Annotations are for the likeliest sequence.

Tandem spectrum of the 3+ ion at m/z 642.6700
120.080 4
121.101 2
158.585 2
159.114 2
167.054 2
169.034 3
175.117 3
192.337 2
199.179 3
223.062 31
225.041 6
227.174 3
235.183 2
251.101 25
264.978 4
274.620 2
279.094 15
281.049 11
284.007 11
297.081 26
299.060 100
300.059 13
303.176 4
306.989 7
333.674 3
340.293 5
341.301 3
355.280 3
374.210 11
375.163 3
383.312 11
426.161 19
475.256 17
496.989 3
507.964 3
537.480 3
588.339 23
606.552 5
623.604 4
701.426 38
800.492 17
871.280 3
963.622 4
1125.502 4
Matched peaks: 120.080: immonium F, 175.117: y1, 251.101: a2, 279.094: b2, 303.176: y3, 374.210: y4, 426.161: b3, 475.256: y5, 588.339: y6, 701.426: y7, 800.492: y8, 1125.502: b10
Match: DYFVTANSNLVIITAGAR isolated at M+1 (confidence 35%) / DYFVTAN[+0.9840]SNLVIITAGAR (confidence 30%) / DYFVTANSN[+0.9840]LVIITAGAR (confidence 20%)
Source protein: L-lactate dehydrogenase A-like 6B (LDHAL6B, Q9BYZ2)
Neutral mass: 1924.988 Da (M+1 peak)

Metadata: The material is from Homo sapiens. The protein sample was treated with trypsin for digestion. For these spectra the fragmentation method was HCD.